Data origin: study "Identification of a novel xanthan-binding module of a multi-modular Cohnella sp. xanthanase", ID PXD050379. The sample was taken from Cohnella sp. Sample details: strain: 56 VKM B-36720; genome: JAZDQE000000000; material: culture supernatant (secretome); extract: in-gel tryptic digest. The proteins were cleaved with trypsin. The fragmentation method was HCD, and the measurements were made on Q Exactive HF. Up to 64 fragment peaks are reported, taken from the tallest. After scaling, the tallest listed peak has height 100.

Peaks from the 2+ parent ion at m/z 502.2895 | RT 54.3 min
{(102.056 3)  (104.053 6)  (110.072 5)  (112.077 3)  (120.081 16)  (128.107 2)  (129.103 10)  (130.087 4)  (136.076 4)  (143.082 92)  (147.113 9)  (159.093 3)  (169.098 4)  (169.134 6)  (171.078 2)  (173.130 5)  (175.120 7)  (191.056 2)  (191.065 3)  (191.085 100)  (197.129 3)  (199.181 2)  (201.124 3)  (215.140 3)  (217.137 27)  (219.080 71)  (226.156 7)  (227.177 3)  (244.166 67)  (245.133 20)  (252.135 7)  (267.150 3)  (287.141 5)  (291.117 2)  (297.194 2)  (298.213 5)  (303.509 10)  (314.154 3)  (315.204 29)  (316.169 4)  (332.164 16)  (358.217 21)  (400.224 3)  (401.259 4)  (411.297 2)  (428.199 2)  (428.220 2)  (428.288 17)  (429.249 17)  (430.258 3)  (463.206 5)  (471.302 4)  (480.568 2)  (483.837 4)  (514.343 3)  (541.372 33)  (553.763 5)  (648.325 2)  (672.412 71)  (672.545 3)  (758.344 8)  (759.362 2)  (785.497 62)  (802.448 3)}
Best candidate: SMIMILAPK
ID confidence: confident
Mods: none | Calculated mass: 1002.5606 Da | Precursor mass error: +3.8 ppm | Share of listed intensity explained: 70% | Precursor neutral mass: 1002.564 Da | Residues the ladder does not order: S1-M2
Explained peaks: {"immonium M": 104.053, "y1-H2O": 129.103, "y1-NH3": 130.087, "y1": 147.113, "AP internal": 169.098, "a2": 191.085, "IL-CO internal": 199.181, "MI-CO internal": 217.137, "b2": 219.080, "y2-H2O": 226.156, "IL internal": 227.177, "y2": 244.166, "MI internal": 245.133, "y3-H2O": 297.194, "ILA internal": 298.213, "b3-H2O": 314.154, "y3": 315.204, "b3": 332.164, "IMI internal": 358.217, "y4": 428.288, "b4": 463.206, "IMIL internal": 471.302, "y5": 541.372, "y6": 672.412, "y7": 785.497}